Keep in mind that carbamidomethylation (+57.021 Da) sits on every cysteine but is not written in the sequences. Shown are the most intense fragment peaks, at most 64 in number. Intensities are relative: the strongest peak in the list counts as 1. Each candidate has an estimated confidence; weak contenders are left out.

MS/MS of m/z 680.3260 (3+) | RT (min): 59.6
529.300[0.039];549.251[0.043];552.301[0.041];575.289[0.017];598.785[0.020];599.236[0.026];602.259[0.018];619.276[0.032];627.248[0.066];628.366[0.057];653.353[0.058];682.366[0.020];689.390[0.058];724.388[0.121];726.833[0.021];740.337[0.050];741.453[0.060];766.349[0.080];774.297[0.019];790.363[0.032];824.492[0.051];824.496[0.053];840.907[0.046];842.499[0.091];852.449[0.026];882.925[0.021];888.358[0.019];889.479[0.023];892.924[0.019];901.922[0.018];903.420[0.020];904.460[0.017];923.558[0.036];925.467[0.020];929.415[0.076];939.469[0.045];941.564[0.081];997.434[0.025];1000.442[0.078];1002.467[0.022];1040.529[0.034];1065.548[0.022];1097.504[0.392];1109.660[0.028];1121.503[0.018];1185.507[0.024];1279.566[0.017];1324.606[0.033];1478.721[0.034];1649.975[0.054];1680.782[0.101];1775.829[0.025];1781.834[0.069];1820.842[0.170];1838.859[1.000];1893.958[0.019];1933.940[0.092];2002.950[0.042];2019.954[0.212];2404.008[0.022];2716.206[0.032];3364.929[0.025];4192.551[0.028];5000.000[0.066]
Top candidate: SLGTSDEHFNNIATYLEK
Assignment confidence: fairly high, 90%
Mods: none; Formula: C89H135N23O32; Theoretical neutral mass: 2037.9643 Da; Precursor mass error: -4.0 ppm; Explained intensity: 42%; Cleavages seen: 8 of 17
Marked peaks: 552.301 y4, 653.353 y5, 724.388 y6, 840.907 y14^2, 882.925 y15-NH3^2, 1065.548 y9, 1478.721 y12, 1680.782 y14, 1781.834 y15, 1820.842 y16-H2O, 1838.859 y16, 1933.940 y17-H2O
Looks chimeric with: KISEAVITVPAYFNDSQR (3+), giving 529.300 b5, 619.276 y5, 628.366 b6, 741.453 b7, 766.349 y6, 842.499 b8, 929.415 y7, 941.564 b9, 1000.442 y8, 1097.504 y9, 1109.660 b11

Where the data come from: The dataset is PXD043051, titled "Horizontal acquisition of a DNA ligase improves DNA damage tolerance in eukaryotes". Species: Adineta vaga. Experimental condition: material: whole animal soluble protein extract. Enzyme used for proteolysis: trypsin. Run on timsTOF Pro.